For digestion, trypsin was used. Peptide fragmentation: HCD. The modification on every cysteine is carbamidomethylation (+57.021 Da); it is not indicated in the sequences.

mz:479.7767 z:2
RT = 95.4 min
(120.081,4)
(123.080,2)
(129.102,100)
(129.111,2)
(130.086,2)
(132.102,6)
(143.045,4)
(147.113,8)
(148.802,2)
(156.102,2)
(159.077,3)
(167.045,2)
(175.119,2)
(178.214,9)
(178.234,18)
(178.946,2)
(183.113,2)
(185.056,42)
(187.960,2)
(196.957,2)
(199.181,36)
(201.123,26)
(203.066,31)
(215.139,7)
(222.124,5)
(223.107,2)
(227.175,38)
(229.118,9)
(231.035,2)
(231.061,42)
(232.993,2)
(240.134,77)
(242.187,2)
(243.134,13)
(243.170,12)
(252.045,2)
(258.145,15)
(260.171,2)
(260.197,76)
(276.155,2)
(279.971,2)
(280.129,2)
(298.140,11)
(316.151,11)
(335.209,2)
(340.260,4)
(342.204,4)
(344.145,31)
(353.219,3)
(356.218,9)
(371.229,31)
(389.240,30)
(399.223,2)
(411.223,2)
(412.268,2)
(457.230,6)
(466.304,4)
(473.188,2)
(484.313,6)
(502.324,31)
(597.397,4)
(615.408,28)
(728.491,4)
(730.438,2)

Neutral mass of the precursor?
First m/z − 1.00728, then × 2: 957.539 Da.

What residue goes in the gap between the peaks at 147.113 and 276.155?
The residue mass of glutamate (E) is 129.043, which matches the gap of 129.042.

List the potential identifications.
{"DDLLLLEK": "99%"}

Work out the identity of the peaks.
129.10: y_1-H2O
130.09: y_1-NH3
147.11: y_1
203.07: a_2
231.06: b_2
258.15: y_2-H2O
276.16: y_2
316.15: a_3
340.26: int. LLL
342.20: int. DLL
344.15: b_3
356.22: int. LLE
371.23: y_3-H2O
389.24: y_3
457.23: b_4
484.31: y_4-H2O
502.32: y_4
597.40: y_5-H2O
615.41: y_5
728.49: y_6